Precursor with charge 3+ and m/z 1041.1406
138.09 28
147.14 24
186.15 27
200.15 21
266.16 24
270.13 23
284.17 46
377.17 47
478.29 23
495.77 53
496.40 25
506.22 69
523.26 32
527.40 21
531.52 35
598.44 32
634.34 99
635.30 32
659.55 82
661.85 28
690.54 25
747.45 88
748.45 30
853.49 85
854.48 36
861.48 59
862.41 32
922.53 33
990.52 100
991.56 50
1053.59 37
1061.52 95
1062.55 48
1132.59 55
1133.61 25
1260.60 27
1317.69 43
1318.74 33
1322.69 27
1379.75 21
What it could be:
1. (pyro)-QQHEQLNEAAQGILTGPGDMS(ph)PSASQVHK (confidence 95%)
Chemical formula: C127H202N39O49PS
Precursor neutral mass: 3120.400 Da
Order not fixed by the main ion series: Q1-H3, I13-S21, P22-A24, S25-V27
Peaks accounted for:
y1: 147.14
y2: 284.17
y5: 598.44
y8: 853.49
b3: 377.17
b4: 506.22
b5: 634.34
b6: 747.45
b7: 861.48
b8: 990.52
b8^2+: 495.77
b9: 1061.52
b9^2+: 531.52
b10: 1132.59
b11: 1260.60
b12: 1317.69
b12^2+: 659.55
y2-18: 266.16
y9-98: 922.53
y10-98: 1053.59
y13-98: 1322.69
y13-98^2+: 661.85
y14-98: 1379.75
y14-98^2+: 690.54
a4: 478.29
b5 isotope: 635.30
b6 isotope: 748.45
y8 isotope: 854.48
b7 isotope: 862.41
b8 isotope: 991.56
b9 isotope: 1062.55
b12 isotope: 1318.74

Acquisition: Material from Mus musculus was analysed. The instrument used was Orbitrap Fusion Lumos. The fragment scans are low resolution (about ±0.5 m/z).